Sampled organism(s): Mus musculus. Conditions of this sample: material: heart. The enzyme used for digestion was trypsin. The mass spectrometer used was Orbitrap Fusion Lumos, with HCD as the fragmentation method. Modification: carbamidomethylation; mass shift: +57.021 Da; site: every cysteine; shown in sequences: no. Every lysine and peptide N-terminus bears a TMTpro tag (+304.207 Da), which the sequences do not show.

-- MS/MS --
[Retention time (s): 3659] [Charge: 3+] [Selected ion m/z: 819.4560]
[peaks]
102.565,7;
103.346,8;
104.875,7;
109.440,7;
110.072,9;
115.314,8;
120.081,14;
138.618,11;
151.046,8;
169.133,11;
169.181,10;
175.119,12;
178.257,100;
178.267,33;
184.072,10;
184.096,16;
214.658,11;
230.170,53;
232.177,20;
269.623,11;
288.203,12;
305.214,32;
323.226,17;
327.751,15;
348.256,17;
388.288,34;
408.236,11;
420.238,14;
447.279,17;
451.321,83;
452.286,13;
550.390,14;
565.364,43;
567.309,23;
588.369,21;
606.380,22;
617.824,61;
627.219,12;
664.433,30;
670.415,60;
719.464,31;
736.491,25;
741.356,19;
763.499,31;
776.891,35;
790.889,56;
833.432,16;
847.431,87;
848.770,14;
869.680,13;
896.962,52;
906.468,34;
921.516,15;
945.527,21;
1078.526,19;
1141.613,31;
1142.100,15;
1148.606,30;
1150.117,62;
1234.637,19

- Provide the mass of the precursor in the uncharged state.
  2455.346 Da, the result of (m/z minus 1.00728) times 3.

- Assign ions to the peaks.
  451.321 y(1) +K | 565.364 y(2) +N | 664.433 y(3) +V | 763.499 y(4) +V | 945.527 y(14)^2+ | 452.286 b(1) +F | 567.309 b(2) +D | 1234.637 b(8) | 617.824 b(8)^2+ | 741.356 b(10)^2+ +CS | 790.889 b(11)^2+ +V | 847.431 b(12)^2+ +I | 896.962 b(13)^2+ +V | 906.468 b(5)-NH3 | 120.081 immonium F | 305.214 intact tag

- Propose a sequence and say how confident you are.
  FDAERPVDCSVIVVNK
Estimated confidence: 99%
Next best: none

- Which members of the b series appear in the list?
  b1, b2, b8, b10, b11, b12 and b13.